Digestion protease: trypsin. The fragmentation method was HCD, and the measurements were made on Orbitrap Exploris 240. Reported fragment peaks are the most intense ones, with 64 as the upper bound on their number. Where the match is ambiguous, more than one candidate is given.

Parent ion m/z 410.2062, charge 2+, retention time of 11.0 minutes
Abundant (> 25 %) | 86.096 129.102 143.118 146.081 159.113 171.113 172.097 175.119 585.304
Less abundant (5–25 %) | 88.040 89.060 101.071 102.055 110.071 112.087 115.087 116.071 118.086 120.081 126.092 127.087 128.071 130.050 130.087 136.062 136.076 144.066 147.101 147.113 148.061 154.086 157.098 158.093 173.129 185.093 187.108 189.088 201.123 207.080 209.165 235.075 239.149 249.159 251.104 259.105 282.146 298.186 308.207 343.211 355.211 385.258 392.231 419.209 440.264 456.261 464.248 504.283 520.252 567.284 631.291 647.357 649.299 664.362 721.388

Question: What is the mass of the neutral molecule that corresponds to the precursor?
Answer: 818.398 Da, which is the difference m/z − 1.00728 multiplied by 2.

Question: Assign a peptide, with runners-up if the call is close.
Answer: GLETPM[+15.9949]R
ID confidence: secure

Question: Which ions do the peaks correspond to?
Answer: 86.096: Imm-L/I, 102.055: Imm-E, 112.087: Imm-R-NH3, 143.118: a2, 158.093: y1-NH3, 171.113: b2, 175.119: y1, 282.146: b3-H2O, 355.211: y3-CH4SO, 419.209: y3, 520.252: y4, 631.291: y5-H2O, 649.299: y5

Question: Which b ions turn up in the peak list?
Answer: b2.

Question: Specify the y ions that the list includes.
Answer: y1, y3, y4 and y5.